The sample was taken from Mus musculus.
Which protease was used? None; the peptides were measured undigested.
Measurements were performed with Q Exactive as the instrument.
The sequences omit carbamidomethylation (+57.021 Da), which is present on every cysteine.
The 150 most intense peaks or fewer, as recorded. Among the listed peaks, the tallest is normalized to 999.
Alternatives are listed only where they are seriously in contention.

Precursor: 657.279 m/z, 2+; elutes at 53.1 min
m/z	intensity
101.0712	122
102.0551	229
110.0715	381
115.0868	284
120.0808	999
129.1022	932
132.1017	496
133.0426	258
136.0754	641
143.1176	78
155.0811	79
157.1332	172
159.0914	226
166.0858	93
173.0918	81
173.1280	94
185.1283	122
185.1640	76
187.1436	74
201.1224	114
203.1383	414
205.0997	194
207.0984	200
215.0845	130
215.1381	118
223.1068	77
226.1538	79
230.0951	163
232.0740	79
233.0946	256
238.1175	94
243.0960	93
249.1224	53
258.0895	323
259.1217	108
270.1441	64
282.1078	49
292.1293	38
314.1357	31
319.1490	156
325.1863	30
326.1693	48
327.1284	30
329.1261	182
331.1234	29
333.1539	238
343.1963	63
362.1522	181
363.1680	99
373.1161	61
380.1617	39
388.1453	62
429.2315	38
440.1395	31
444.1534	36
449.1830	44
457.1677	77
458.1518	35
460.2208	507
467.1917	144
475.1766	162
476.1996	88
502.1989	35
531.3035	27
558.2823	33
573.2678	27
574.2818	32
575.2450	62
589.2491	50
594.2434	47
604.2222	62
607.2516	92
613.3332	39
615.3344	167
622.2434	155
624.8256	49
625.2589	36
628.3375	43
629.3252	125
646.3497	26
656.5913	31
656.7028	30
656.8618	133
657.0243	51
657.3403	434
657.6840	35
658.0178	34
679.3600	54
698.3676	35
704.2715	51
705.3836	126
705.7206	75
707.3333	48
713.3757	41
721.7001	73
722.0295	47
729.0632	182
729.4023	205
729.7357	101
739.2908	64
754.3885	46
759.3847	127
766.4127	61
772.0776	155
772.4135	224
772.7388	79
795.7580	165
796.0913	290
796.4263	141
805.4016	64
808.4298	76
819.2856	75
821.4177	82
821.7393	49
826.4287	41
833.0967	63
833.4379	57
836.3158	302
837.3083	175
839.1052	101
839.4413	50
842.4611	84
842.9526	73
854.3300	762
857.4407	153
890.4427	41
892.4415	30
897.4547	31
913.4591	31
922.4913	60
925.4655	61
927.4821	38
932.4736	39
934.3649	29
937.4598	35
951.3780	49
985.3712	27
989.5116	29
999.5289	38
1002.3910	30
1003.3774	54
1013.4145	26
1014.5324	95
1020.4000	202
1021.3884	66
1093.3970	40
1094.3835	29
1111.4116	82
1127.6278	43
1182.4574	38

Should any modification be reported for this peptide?
None.

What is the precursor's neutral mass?
That works out to 1312.543 Da: (m/z − 1.00728) × 2.

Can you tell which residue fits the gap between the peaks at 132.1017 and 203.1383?
The two peaks differ by 71.0366; this matches alanine (A), residue mass 71.0371.

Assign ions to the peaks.
120.0808 immonium F, 132.1017 y1, 133.0426 immonium C(cam), 185.1283 y2-H2O, 203.1383 y2, 205.0997 a2, 215.0845 b2-H2O, 233.0946 b2, 292.1293 FSG internal, 327.1284 NDP internal, 329.1261 PCA internal, 331.1234 TND internal, 362.1522 b3-H2O, 363.1680 y3, 373.1161 DPC internal, 380.1617 b3, 388.1453 GTND internal, 444.1534 DPCA internal, 449.1830 b4-H2O, 460.2208 y4, 467.1917 b4, 575.2450 y5, 607.2516 b6-H2O, 625.2589 b6, 836.3158 b8-H2O, 837.3083 b8-NH3, 854.3300 b8, 934.3649 b9-NH3, 951.3780 b9, 1093.3970 b10-H2O, 1094.3835 b10-NH3, 1111.4116 b10, 1182.4574 b11

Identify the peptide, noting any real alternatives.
{"MTFSGTNDPCAL": "secure, 99%"}

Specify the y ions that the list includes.
y1, y2, y3, y4 and y5.

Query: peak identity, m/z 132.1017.
Assignment for m/z 132.1017: y1, i.e. the last residue (L), charge 1+.